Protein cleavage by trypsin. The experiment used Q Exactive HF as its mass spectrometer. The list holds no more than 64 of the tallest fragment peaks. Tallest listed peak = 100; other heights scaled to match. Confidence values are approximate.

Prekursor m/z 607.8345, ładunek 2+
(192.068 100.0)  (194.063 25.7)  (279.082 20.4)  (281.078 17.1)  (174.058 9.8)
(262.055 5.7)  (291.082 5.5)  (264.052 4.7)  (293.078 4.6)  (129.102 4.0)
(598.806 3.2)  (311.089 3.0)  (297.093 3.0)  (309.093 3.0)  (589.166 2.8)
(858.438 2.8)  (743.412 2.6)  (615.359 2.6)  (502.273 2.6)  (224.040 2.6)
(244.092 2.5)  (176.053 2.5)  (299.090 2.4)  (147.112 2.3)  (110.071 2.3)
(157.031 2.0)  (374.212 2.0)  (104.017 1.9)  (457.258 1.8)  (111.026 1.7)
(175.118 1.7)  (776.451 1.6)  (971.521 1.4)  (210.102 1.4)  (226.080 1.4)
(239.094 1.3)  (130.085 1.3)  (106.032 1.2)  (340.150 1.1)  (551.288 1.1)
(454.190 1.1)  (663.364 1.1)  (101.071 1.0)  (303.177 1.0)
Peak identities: 147.11 = y1 +K | 663.36 = y6 | 776.45 = y7 +L | 457.26 = y8^2 +H | 551.29 = y10^2 +GM | 129.10 = y1-H2O | 130.09 = y1-NH3 | 101.07 = Imm-Q | 110.07 = Imm-H
Best match: LGMHLQSSTLK
Confidence: strong
Theoretical neutral mass: 1213.6489 Da; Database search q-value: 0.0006